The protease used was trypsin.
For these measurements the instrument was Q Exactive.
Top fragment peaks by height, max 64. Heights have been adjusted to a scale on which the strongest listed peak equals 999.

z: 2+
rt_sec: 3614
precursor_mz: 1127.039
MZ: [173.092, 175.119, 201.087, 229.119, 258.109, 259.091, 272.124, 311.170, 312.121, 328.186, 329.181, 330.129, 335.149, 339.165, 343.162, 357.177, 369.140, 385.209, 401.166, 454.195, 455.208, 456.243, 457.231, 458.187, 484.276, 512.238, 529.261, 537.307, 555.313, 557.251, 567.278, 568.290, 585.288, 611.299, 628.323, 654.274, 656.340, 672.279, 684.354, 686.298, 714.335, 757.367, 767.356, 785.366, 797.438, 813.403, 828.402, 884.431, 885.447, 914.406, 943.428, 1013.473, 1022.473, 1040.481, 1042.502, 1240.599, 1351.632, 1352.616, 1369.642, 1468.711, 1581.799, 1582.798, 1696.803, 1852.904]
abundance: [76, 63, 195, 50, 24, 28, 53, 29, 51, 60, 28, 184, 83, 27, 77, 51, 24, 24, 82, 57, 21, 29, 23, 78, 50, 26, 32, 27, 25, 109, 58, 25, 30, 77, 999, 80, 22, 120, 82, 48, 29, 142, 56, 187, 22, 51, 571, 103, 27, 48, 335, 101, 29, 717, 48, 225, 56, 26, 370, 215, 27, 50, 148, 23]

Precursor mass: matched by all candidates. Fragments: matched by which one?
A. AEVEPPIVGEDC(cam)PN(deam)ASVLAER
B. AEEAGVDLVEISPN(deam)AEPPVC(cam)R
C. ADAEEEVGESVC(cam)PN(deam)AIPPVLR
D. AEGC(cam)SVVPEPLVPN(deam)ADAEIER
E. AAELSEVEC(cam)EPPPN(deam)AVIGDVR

Candidate B: AEEAGVDLVEISPN(deam)AEPPVC(cam)R. Matches among the b and y ions: 2 for A, 22 for B, 2 for C, 3 for D and 3 for E.

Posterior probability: 0.99
Peak labels:
- a2+, 173.092
- y1+, 175.119
- b2+, 201.087
- internal DL, 229.119
- internal EAG, 258.109
- internal EE, 259.091
- internal GVD, 272.124
- b3-H2O+, 312.121
- internal VDL, 328.186
- b3+, 330.129
- y2+, 335.149
- internal AGVD, 343.162
- internal EAGV, 357.177
- internal GVDL, 385.209
- b4+, 401.166
- internal DLVE, 457.231
- b5+, 458.187
- a6+, 529.261
- b6+, 557.251
- y5-NH3+, 611.299
- y5+, 628.323
- b7-H2O+, 654.274
- b7+, 672.279
- y6+, 757.367
- b8-H2O+, 767.356
- b8+, 785.366
- y7+, 828.402
- b9+, 884.431
- y8+, 943.428
- b10+, 1013.473
- y9-H2O+, 1022.473
- y9+, 1040.481
- y11+, 1240.599
- y12-H2O+, 1351.632
- y12-NH3+, 1352.616
- y12+, 1369.642
- y13+, 1468.711
- y14+, 1581.799
- y14+ 13C, 1582.798
- y15+, 1696.803
- y17+, 1852.904